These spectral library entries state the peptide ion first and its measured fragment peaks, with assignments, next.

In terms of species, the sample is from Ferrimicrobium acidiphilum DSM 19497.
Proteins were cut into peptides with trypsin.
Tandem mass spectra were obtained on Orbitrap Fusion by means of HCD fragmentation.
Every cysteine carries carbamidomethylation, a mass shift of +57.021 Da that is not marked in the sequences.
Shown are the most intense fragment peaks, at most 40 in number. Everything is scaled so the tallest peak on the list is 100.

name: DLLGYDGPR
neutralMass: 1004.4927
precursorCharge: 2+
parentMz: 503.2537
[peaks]
mz = 102.055; height = 3
mz = 136.075; height = 6; ann = imm(Y)
mz = 173.383; height = 7
mz = 173.401; height = 23
mz = 175.119; height = 6; ann = y1
mz = 201.124; height = 69; ann = a2
mz = 212.378; height = 5
mz = 229.119; height = 36; ann = b2
mz = 299.060; height = 5
mz = 329.194; height = 31; ann = y3
mz = 342.199; height = 5; ann = b3
mz = 389.196; height = 5; ann = y7 2+
mz = 444.222; height = 9; ann = y4
mz = 607.285; height = 15; ann = y5
mz = 664.308; height = 100; ann = y6
mz = 716.411; height = 6
mz = 777.391; height = 58; ann = y7
mz = 791.476; height = 6
mz = 792.493; height = 7
Reliability: almost certain, 99%